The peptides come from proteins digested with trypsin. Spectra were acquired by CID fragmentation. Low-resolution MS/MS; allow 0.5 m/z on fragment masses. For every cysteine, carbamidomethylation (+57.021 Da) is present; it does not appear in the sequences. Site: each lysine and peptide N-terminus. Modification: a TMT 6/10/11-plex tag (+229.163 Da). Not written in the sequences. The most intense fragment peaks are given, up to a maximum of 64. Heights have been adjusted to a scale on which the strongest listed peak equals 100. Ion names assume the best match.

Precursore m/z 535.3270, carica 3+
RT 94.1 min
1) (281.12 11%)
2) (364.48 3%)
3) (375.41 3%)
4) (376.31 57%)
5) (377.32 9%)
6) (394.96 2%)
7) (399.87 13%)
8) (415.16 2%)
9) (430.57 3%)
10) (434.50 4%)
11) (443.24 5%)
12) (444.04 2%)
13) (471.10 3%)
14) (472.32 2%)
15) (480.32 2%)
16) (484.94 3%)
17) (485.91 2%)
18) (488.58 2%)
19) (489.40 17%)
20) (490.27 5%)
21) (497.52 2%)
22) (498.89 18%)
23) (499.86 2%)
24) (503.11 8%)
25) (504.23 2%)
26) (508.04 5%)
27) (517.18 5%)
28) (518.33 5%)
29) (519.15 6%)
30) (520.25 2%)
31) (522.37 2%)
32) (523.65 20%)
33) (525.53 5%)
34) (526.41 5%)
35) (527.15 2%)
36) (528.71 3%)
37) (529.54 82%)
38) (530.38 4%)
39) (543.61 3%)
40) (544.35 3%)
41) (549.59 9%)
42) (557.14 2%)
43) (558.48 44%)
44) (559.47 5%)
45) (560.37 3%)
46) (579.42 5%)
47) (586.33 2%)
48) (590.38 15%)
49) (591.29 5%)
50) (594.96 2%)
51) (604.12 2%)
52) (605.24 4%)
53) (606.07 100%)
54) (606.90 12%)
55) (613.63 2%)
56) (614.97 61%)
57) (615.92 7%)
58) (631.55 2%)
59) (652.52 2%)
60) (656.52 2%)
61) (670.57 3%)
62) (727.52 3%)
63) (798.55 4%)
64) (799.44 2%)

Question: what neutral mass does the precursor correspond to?
Applying (m/z − 1.00728) × 3 yields 1602.959 Da.

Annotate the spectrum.
376.31 → y1
489.40 → y2
590.38 → y3
656.52 → b4
727.52 → b5
798.55 → b6
399.87 → b6++
558.48 → b9++
614.97 → b10++
498.89 → b8-H2O++
549.59 → b9-H2O++
606.07 → b10-H2O++
529.54 → parent-H2O+++
377.32 → y1 isotope
490.27 → y2 isotope
591.29 → y3 isotope
799.44 → b6 isotope

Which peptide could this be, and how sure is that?
EALIAASETLK
Assignment confidence: 99%

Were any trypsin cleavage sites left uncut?
No missed cleavages.